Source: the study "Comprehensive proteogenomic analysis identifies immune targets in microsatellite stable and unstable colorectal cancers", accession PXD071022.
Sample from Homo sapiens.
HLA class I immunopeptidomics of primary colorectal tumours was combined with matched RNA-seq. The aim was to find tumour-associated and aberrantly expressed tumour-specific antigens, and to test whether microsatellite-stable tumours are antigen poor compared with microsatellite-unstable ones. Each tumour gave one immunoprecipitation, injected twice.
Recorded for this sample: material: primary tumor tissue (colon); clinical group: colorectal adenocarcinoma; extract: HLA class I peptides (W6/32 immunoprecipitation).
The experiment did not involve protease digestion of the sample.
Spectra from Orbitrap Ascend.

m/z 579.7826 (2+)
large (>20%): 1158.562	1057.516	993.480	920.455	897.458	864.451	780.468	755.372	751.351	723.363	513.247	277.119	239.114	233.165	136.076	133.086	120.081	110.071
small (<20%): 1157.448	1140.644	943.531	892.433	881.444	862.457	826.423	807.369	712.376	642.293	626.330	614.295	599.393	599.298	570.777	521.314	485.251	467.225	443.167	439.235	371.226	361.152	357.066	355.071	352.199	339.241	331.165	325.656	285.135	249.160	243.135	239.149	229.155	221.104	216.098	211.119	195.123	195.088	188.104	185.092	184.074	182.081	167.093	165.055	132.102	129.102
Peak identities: [(807.369, "y6"), (920.455, "y7 +L"), (1057.516, "y8 +H"), (239.114, "b2 +TH"), (352.199, "b3 +L"), (467.225, "b4 +D"), (614.295, "b5 +F"), (751.351, "b6 +H"), (993.480, "b8 +LE"), (277.119, "y2-18"), (221.104, "b2-18"), (211.119, "a2"), (439.235, "a4"), (723.363, "a6"), (570.777, "prec-18^2"), (1158.562, "prec"), (243.135, "int(LE)"), (285.135, "int(FH)"), (513.247, "int(HLDF)"), (110.071, "immonium H"), (120.081, "immonium F")]
Proposed sequence: THLDFHLEF, near certain
Modifications: none
Molecular formula: C55H75N13O15
Calculated monoisotopic mass: 1157.5506 Da
Matched intensity: 50%
Bond coverage: 7 of 8
Measured neutral mass: 1157.551 Da